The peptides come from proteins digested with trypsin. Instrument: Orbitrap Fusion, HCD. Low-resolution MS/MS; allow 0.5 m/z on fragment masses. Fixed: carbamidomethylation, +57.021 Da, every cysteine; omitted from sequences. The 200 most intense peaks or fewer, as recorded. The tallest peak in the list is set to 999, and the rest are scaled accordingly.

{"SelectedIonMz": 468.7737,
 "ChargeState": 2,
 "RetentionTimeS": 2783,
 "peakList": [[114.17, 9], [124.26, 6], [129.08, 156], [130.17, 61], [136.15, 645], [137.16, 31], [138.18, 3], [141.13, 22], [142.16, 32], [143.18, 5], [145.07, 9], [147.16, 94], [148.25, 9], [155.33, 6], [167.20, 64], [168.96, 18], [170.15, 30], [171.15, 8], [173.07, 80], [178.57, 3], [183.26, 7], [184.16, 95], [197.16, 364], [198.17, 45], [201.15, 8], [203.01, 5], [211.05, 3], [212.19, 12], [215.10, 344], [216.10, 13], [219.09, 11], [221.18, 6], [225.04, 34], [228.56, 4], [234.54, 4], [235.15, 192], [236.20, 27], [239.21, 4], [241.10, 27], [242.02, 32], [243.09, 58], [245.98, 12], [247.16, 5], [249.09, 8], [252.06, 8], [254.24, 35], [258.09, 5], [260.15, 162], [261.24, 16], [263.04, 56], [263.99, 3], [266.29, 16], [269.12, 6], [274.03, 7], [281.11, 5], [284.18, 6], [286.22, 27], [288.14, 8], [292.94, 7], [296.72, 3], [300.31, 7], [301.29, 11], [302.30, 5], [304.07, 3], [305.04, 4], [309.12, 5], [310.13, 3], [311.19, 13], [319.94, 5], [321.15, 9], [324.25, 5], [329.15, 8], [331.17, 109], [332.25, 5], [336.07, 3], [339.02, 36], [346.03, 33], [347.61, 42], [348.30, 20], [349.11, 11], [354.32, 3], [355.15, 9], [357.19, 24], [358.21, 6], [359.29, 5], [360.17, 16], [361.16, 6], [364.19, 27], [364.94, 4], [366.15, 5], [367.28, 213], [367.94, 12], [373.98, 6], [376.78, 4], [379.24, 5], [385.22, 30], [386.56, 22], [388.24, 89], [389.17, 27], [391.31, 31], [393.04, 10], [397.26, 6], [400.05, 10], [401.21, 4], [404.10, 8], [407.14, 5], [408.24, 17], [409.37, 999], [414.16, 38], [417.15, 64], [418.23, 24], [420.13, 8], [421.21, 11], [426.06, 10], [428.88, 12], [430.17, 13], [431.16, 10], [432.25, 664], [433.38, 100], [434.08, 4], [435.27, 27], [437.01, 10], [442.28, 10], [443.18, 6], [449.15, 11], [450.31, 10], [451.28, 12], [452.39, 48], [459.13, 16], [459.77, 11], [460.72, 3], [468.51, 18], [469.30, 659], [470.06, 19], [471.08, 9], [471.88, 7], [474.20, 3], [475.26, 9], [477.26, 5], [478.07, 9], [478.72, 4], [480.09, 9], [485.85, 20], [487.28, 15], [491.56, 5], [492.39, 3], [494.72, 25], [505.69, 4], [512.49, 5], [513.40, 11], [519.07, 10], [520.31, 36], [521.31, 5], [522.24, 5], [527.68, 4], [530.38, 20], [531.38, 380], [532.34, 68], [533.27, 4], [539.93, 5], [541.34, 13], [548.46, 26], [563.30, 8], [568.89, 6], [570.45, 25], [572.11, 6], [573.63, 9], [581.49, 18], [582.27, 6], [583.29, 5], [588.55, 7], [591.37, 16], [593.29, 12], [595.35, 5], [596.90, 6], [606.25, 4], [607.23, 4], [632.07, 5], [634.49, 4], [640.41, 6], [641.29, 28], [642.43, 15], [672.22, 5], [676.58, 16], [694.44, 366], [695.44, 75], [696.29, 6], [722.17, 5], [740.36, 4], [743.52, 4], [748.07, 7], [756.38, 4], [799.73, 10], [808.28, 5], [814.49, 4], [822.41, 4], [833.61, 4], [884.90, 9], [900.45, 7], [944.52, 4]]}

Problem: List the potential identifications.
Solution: EIYVTALK
Conf.: 99%
Runners-up: none

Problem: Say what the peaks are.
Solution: y4 432.25 | imm(Y) 136.15 | y5 531.38 | y6 694.44 | a2 215.10 | y2 260.15 | y1-H2O 129.08 | y3 331.17 | y4+i 433.38 | y1 147.16 | b3-H2O 388.24 | y6+i 695.44 | y5+i 532.34 | b2 243.09 | y4-H2O 414.16 | b2-H2O 225.04

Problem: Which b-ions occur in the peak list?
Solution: b2.